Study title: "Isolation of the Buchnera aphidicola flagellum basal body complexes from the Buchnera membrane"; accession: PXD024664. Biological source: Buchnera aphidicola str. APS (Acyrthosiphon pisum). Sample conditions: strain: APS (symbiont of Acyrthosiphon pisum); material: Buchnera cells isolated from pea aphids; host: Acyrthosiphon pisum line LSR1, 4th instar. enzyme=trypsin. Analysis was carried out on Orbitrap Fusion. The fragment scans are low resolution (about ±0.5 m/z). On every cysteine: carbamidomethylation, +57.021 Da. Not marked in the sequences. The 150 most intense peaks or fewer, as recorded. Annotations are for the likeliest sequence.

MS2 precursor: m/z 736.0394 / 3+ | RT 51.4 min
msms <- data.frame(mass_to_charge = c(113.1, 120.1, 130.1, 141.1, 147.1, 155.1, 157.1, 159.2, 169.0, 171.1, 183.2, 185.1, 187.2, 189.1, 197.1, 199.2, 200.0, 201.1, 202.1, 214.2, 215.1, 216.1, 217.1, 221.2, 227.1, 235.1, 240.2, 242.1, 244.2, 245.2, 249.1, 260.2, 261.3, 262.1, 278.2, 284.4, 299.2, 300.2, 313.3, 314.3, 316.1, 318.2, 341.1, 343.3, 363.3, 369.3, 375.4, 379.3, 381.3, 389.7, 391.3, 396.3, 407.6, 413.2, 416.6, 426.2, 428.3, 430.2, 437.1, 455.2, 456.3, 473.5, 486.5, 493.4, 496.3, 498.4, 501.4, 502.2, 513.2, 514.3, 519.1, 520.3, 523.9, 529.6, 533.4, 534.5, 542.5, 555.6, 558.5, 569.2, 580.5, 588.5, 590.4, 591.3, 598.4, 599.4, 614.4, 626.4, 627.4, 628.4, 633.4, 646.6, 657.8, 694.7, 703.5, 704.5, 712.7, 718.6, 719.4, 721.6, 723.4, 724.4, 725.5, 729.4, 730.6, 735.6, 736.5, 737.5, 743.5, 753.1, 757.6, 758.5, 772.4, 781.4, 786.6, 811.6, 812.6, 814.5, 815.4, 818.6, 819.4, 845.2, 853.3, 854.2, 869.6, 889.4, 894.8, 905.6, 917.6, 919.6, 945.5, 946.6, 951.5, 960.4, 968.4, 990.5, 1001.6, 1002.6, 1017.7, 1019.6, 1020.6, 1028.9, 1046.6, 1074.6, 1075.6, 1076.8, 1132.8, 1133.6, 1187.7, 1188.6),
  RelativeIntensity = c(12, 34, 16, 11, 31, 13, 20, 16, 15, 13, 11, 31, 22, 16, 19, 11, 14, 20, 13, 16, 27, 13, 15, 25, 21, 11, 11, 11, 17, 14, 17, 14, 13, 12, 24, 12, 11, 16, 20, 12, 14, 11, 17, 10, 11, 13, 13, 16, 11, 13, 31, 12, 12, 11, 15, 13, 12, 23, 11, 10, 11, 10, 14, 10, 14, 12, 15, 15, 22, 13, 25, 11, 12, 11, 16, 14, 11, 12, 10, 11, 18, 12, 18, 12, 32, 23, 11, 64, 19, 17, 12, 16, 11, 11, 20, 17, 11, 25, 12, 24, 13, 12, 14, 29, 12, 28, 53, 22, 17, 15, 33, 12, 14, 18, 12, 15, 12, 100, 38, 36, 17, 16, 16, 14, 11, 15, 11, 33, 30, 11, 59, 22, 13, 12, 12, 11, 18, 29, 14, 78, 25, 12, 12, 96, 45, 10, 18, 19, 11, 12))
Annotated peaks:
| m/z | ion |
|---|---|
| 147.1 | y1 +K |
| 278.2 | y2 +M |
| 391.3 | y3 +I |
| 590.4 | y5 +AQ |
| 703.5 | y6 +L |
| 818.6 | y7 +D |
| 905.6 | y8 +S |
| 1019.6 | y9 +N |
| 1132.8 | y10 +L |
| 725.5 | y13^2 +GME |
| 214.2 | b2 +RG |
| 343.3 | b3 +E |
| 456.3 | b4 +L |
| 626.4 | b6 +GI |
| 757.6 | b7 +M |
| 814.5 | b8 +G |
| 945.5 | b9 +M |
| 1074.6 | b10 +E |
| 1187.7 | b11 +L |
| 130.1 | y1-17 |
| 1001.6 | y9-18 |
| 1002.6 | y9-17 |
| 598.4 | a6 |
| 260.2 | y2-18 or y4^2 |
| 627.4 | b6 13C |
| 758.5 | b7 13C |
| 815.4 | b8 13C |
| 819.4 | y7 13C |
| 946.6 | b9 13C |
| 1020.6 | y9 13C |
| 1075.6 | b10 13C |
Proposed sequence: RGELGIMGMELNSDLAQIMK
ID confidence: 99%
Chemical formula: C92H160N26O30S3
Calculated mass: 2205.0956 Da
Error: +0.4 ppm
Intensity explained: 35%
Protein match: Probable serine protease do-like (degP, P57322)
Location: 290-309